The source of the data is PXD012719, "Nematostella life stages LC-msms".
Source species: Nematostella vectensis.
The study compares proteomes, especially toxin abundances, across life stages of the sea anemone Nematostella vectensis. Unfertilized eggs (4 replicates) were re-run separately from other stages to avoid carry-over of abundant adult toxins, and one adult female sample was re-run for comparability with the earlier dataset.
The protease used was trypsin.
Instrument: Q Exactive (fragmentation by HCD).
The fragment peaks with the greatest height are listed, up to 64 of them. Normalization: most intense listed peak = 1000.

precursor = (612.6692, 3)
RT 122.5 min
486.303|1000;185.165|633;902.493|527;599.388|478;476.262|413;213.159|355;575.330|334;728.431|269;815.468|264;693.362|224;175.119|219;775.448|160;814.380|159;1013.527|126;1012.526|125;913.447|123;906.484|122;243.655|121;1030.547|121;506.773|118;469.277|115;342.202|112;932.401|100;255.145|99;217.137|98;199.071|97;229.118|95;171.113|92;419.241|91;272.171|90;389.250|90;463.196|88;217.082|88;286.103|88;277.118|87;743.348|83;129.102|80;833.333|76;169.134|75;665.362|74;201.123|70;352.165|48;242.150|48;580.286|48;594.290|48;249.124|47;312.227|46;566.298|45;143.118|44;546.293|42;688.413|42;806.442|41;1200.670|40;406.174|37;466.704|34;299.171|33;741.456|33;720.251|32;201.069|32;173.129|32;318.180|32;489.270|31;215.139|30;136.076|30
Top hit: IVEFFGIQSSELPTIR
Posterior probability: 0.99
Competing matches: none
PTMs: none; Chemical formula: C85H134N20O25; Share of listed intensity explained: 66%; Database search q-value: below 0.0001; Source protein: Protein disulfide-isomerase (NEMVEDRAFT_v1g118540, A7SHH5); Taxon: Nematostella vectensis; Neutral mass: 1834.986 Da
Annotation: 175.119 y1 +R, 389.250 y3 +TI, 486.303 y4 +P, 243.655 y4^2+, 599.388 y5 +L, 728.431 y6 +E, 815.468 y7 +S, 902.493 y8 +S, 1030.547 y9 +Q, 213.159 b2 +IV, 342.202 b3 +E, 489.270 b4 +F, 693.362 b6 +FG, 806.442 b7 +I, 469.277 y4-NH3, 1013.527 y9-NH3, 506.773 y9-H2O^2+, 665.362 y12-H2O^2+, 185.165 a2, 143.118 int GI-CO, 171.113 int GI, 199.071 int SE-H2O, 201.123 int VE-CO, 215.139 int TI, 217.082 int SE, 229.118 int VE, 242.150 int IQ, 249.124 int EF-CO, 277.118 int EF, 299.171 int GIQ, 318.180 int FGI, 352.165 int FFG